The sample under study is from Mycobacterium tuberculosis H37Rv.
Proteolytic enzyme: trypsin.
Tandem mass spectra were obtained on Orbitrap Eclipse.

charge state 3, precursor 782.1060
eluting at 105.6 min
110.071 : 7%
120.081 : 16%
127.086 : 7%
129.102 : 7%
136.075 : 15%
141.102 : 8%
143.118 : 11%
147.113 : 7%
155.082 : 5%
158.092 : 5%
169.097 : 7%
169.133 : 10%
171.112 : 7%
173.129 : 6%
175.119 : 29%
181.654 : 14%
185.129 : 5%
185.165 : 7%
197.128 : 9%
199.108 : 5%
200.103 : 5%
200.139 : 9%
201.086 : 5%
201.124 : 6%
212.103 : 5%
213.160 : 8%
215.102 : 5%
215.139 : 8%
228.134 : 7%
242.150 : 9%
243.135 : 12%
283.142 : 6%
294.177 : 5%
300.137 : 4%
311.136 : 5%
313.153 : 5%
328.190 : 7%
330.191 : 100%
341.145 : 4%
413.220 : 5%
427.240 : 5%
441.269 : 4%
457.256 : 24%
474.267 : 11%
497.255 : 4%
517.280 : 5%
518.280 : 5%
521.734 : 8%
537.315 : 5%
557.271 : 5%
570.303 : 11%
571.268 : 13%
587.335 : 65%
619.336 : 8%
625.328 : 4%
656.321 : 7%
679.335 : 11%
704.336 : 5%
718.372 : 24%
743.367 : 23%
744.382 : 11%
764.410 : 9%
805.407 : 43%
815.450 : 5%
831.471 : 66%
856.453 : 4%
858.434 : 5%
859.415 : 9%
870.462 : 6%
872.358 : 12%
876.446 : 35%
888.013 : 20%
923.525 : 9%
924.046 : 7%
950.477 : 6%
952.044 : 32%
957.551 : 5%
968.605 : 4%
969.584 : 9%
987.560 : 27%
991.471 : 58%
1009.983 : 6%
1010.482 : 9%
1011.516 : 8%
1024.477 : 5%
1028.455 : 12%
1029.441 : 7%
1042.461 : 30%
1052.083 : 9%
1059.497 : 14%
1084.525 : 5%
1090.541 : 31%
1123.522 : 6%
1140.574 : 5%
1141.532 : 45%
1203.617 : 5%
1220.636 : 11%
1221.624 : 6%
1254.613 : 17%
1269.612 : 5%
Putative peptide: GALEAGALPTLLPGGRPLADEVAR
Confidence in the match: 90%
Other contenders: none
PTMs: none; Calculated mass: 2343.2910 Da; Precursor error: +2.2 ppm; Bonds covered: 10 of 23; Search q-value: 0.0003; Protein's organism: Mycobacterium tuberculosis; Neutral mass: 2343.296 Da; Order taken from the database: G1-L3, P9-L12, P13-R16, P17-D20, E21-A23
Ion assignments:
158.092	y(1)-17
175.119	y(1)
242.150	b(3)
474.267	y(4)
619.336	y(12)^2+
831.471	y(16)^2+
870.462	y(8)
888.013	y(17)^2+
923.525	y(18)^2+
952.044	y(19)^2+
987.560	y(20)^2+
1052.083	y(21)^2+
1220.636	y(12)-17
Looks chimeric with: GISNFHSPSDVIVDASMPAMIR (3+, m/z 782.05): b(2) 171.112, y(5) 587.335, y(6) 718.372, y(7) 805.407, y(8) 876.446, y(9) 991.471, b(10) 1042.461, y(10) 1090.541, b(11) 1141.532, y(11) 1203.617, b(12) 1254.613